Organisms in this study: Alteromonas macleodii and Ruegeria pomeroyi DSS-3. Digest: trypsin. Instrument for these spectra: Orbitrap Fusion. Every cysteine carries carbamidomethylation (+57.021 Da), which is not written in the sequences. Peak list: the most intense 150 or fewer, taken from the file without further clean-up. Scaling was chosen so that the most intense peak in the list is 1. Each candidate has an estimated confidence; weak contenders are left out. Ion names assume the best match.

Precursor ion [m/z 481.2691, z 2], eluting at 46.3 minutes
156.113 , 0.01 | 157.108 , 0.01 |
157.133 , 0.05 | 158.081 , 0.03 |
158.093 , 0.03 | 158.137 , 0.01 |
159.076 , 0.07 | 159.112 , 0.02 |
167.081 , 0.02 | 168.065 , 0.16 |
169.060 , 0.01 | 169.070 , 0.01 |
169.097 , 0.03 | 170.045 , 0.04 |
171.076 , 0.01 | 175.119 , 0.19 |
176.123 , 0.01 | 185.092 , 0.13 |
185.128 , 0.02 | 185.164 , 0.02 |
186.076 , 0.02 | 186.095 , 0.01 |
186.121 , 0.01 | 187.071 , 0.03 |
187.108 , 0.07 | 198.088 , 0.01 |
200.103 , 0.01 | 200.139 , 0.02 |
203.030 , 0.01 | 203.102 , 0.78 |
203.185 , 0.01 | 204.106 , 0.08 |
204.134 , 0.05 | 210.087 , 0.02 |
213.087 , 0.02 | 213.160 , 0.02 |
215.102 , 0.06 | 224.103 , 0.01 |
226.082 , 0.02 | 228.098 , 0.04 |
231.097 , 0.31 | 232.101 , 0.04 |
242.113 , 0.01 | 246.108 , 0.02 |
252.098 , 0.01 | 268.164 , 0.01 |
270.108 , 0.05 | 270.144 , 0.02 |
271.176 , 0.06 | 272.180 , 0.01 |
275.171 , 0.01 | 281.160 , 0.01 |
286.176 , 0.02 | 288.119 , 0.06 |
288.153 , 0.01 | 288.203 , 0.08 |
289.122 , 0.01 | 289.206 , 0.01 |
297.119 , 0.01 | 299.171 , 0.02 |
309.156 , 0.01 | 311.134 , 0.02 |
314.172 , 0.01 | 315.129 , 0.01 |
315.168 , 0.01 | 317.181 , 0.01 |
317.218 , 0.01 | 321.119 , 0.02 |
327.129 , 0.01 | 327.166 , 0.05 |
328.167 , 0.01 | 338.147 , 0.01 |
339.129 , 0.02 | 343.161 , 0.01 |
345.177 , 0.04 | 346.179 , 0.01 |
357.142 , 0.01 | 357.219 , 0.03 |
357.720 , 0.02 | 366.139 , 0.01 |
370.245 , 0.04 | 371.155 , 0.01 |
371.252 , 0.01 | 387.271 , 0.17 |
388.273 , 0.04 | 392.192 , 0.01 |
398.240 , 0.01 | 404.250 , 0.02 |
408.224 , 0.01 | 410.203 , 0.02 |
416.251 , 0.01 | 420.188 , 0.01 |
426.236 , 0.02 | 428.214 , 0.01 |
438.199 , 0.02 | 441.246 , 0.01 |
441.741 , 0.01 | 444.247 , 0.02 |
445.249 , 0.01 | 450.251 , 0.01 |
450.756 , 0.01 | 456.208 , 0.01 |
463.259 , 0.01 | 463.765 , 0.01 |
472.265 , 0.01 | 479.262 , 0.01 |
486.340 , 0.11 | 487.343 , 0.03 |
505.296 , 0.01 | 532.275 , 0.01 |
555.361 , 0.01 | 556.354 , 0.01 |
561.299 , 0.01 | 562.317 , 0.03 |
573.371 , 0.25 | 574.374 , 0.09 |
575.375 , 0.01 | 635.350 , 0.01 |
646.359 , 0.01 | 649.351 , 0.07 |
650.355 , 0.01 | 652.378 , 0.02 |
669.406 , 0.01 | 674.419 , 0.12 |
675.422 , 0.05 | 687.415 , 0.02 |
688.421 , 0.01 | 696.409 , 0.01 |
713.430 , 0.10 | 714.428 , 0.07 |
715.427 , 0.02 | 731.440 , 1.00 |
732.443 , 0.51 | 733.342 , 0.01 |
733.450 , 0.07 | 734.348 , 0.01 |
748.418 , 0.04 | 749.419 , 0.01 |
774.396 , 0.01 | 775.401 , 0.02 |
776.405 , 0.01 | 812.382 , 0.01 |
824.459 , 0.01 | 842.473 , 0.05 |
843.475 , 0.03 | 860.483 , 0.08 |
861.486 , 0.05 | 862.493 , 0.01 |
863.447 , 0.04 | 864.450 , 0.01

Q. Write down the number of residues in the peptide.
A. Its length is 9 residues.

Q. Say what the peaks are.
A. 175.12 -> y1, 288.20 -> y2, 387.27 -> y3, 486.34 -> y4, 573.37 -> y5, 674.42 -> y6, 731.44 -> y7, 860.48 -> y8, 231.10 -> b2, 288.12 -> b3, 157.11 -> y1-H2O, 158.09 -> y1-NH3, 271.18 -> y2-NH3, 370.25 -> y3-NH3, 555.36 -> y5-H2O, 713.43 -> y7-H2O, 357.22 -> y7-H2O²⁺, 842.47 -> y8-H2O, 213.09 -> b2-H2O, 270.11 -> b3-H2O, 371.16 -> b4-H2O, 203.10 -> a2, 472.27 -> prec-H2O²⁺, 159.08 -> internal GT, 159.11 -> internal SV-CO, 169.06 -> internal EG-H2O, 169.10 -> internal SV-H2O, 185.16 -> internal VL-CO, 187.07 -> internal EG, 187.11 -> internal SV, 213.16 -> internal VL, 228.10 -> internal GTS-H2O, 246.11 -> internal GTS, 268.16 -> internal SVV-H2O, 270.14 -> internal TSV-H2O, 286.18 -> internal SVV, 288.15 -> internal TSV, 345.18 -> internal GTSV, 176.12 -> y1+i, 204.11 -> a2+i, 232.10 -> b2+i, 272.18 -> y2-NH3+i, 289.12 -> b3+i, 289.21 -> y2+i, 346.18 -> internal GTSV+i, 357.72 -> y7-H2O²⁺+i, 371.25 -> y3-NH3+i, 388.27 -> y3+i, 487.34 -> y4+i, 574.37 -> y5+i, 575.38 -> y5+2i, 675.42 -> y6+i, 714.43 -> y7-H2O+i, 715.43 -> y7-H2O+2i, 732.44 -> y7+i, 733.45 -> y7+2i, 843.48 -> y8-H2O+i, 861.49 -> y8+i, 862.49 -> y8+2i

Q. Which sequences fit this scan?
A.
1) TEGTSVVLR	99%
Likely also present: VDVSGTSIGK, charge 2, m/z 481.76; its peaks: 204.13 -> y2, 215.10 -> b2, 314.17 -> b3, 317.22 -> y3, 404.25 -> y4, 505.30 -> y5, 562.32 -> y6, 649.35 -> y7, 748.42 -> y8, 863.45 -> y9